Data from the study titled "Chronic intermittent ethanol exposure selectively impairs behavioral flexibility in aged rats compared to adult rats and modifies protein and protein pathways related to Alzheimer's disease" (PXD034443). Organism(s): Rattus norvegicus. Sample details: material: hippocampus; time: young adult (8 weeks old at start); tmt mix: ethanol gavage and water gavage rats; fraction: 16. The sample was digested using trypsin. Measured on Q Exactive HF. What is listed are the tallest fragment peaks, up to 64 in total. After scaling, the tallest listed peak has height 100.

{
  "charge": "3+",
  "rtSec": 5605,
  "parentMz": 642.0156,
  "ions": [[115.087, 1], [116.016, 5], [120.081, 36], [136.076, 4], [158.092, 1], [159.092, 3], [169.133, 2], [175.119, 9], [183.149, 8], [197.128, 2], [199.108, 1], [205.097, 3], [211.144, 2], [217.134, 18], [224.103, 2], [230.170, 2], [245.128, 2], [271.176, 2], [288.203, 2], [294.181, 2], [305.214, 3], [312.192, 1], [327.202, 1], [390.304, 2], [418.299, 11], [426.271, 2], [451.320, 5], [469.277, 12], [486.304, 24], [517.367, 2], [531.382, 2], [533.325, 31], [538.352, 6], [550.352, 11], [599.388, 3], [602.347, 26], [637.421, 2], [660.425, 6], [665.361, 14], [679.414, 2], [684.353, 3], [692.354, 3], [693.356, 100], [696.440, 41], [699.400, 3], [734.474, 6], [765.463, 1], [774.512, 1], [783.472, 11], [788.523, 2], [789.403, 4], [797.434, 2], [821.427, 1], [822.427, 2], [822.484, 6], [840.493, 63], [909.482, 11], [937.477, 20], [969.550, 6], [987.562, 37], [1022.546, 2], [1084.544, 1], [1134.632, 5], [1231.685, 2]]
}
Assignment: (+304.21)-LDC(+57.02)PFFGSPIPTLR
Match confidence: 99%
PTMs: a TMTpro tag on the N-terminus and carbamidomethylation on C3
Calculated mass: 1923.0249 Da
Share of listed intensity explained: 81%
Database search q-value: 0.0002
Protein match: Neurofascin (Nfasc, P97685)
Protein positions: 450-463
Neutral mass: 1923.025 Da
Order not fixed by the main ion series: P11-T12
Assignments: 693.356 b3+, 840.493 y8+, 696.440 y6+, 987.562 y9+, 120.081 imm(F), 533.325 b2+, 486.304 y4+, 937.477 b5+, 217.134 int PF-CO, 665.361 a3+, 469.277 y4-NH3+, 909.482 a5+, 783.472 y7+, 418.299 b1+, 175.119 y1+, 183.149 int PI-CO, 969.550 y9-H2O+, 822.484 y8-H2O+, 1134.632 y10+, 305.214 cleaved tag, 205.097 int FG, 599.388 y5+, 271.176 y2-NH3+, 211.144 int PI, 245.128 int PF, 390.304 a1+, 1231.685 y11+, 294.181 int IPT-H2O, 679.414 y6-NH3+, 288.203 y2+, 158.092 y1-NH3+, 199.108 int PT, 312.192 int IPT, 765.463 y7-H2O+, 1084.544 b6+